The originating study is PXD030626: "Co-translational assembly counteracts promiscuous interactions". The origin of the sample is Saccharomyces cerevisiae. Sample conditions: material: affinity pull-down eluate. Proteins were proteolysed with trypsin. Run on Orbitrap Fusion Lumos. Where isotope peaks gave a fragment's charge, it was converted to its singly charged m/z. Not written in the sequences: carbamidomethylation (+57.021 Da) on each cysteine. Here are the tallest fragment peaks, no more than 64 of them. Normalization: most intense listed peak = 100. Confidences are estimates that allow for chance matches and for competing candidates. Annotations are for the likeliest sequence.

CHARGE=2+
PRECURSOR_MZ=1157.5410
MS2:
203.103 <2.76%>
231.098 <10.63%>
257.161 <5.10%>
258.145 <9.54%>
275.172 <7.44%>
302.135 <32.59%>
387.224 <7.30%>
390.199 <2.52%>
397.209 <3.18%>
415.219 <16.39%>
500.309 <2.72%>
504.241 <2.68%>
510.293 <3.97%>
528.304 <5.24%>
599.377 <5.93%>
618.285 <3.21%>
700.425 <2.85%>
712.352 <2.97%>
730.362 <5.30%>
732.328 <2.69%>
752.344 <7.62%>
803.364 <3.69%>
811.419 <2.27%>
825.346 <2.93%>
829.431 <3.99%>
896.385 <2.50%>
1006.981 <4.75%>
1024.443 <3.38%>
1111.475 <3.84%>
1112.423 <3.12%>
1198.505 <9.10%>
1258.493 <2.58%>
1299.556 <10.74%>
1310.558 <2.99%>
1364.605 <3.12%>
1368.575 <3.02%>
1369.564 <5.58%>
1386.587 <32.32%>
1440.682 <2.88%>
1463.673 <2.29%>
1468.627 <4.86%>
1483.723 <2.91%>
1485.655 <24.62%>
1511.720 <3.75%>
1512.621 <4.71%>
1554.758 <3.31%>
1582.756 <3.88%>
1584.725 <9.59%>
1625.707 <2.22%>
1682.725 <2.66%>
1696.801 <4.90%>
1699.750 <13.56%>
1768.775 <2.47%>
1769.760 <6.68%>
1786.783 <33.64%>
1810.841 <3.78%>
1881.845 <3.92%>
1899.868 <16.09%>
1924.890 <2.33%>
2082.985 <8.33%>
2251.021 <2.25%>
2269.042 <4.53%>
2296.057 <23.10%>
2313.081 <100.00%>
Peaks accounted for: -
Candidates: none found
Neutral mass: 2313.067 Da